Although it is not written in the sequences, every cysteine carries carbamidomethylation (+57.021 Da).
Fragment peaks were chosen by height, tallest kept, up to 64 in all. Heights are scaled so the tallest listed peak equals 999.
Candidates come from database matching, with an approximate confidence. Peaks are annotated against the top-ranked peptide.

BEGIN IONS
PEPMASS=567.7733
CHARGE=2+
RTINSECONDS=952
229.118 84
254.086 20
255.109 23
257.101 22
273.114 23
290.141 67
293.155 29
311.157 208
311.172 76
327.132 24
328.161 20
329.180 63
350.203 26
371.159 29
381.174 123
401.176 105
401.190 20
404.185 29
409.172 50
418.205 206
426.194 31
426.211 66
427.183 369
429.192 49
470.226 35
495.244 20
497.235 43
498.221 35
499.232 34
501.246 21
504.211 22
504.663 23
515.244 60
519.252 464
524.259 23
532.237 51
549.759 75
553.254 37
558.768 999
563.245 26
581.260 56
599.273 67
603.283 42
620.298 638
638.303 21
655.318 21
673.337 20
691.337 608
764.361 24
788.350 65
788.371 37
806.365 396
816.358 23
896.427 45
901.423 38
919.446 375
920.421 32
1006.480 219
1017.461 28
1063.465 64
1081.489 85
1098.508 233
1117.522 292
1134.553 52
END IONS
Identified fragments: 229.118 [internal-LD], 311.172 [b_3-H2O], 329.180 [b_3], 401.176 [y_3-NH3], 418.205 [y_3], 426.194 [b_4-H2O], 427.183 [b_4-NH3], 497.235 [b_5-H2O], 498.221 [b_5-NH3], 501.246 [y_4-H2O], 515.244 [b_5], 519.252 [y_4], 558.768 [precursor-H2O²⁺], 599.273 [b_6-NH3], 620.298 [y_5], 691.337 [y_6], 788.350 [y_7-H2O], 806.365 [y_7], 919.446 [y_8], 1006.480 [y_9]
ID: QSLDATTQDR (prob. 0.99)
PTMs: none
Formula: C44H75N15O20
Mass error: +0.7 ppm
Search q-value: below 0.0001
Protein: Pyruvate dehydrogenase E1 component (CCNA_01263, A0A0H3C7Q0)
Location: 197-206
Species: Caulobacter vibrioides
Stretches of unproven order: Q8-R10

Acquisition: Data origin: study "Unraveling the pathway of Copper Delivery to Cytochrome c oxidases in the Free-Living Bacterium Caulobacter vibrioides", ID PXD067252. The sample was sourced from Caulobacter vibrioides NA1000. Sample details: strain: NA1000; material: whole cells. The proteins were cleaved with trypsin. The instrument used was timsTOF Pro.